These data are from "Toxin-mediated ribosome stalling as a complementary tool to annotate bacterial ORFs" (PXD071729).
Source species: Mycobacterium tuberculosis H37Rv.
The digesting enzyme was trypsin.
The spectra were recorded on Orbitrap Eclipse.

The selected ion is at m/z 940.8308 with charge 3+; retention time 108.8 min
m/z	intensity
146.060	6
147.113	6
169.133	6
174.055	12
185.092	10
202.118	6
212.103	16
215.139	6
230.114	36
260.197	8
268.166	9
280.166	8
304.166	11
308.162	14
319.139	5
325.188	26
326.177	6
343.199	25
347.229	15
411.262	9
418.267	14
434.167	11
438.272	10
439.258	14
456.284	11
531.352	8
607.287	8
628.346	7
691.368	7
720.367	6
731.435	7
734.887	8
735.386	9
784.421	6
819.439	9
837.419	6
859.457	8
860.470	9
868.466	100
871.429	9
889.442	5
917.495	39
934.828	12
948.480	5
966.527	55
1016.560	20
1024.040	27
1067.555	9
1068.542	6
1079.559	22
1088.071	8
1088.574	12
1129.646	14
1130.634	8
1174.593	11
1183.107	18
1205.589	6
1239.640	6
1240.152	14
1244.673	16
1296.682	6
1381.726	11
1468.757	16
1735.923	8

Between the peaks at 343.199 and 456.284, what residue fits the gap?
Gap 113.085: leucine or isoleucine (L/I), residue mass 113.084.

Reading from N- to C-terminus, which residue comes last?
K = lysine.

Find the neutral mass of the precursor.
2819.471 Da, found by subtracting 1.00728 from the m/z and multiplying the difference by 3.

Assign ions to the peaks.
y1 +K: 147.113
y2 +L: 260.197
y3 +S: 347.229
y4 +A: 418.267
y5 +I: 531.352
y7 +AE: 731.435
y8 +E: 860.470
y9 +G: 917.495
y10 +V: 1016.560
y11 +L: 1129.646
y12 +D: 1244.673
y13 +H: 1381.726
y13^2: 691.368
y14 +S: 1468.757
y14^2: 734.887
y15^2 +V: 784.421
y17 +PA: 1735.923
y17^2: 868.466
y19^2 +PV: 966.527
y20^2 +D: 1024.040
y21^2 +Q: 1088.071
y22^2 +W[+3.9949]: 1183.107
y23^2 +L: 1239.640
b2 +QT: 230.114
b3 +L: 343.199
b4 +L: 456.284
b7 +W[+3.9949]QD: 889.442
y17-H2O^2: 859.457
y21-NH3^2: 1079.559
y22-NH3^2: 1174.593
b2-H2O: 212.103
b3-H2O: 325.188
b4-H2O: 438.272
b4-NH3: 439.258
b5-H2O: 628.346
b7-H2O: 871.429
b9-H2O: 1067.555
b9-NH3: 1068.542
b15-H2O^2: 837.419
a2: 202.118
precursor-H2O^3: 934.828
int. TL: 215.139
int. VPA: 268.166
int. LW[+3.9949]: 304.166
int. W[+3.9949]Q: 319.139
int. W[+3.9949]QD: 434.167
int. PAVSHD: 607.287
y14^2+i: 735.386
y21^2+i: 1088.574
y23^2+i: 1240.152

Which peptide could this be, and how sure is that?
QTLLW[+3.9949]QDPVPAVSHDLVGEAEIASLK
Est. probability: 90%
Lower-ranked matches: -

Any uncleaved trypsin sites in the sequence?
Zero missed sites.

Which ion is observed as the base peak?
Identity of m/z 868.466: y17^2 - the last 17 residues (PAVSHDLVGEAEIASLK), charge 2+.

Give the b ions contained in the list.
b2, b3, b4 and b7.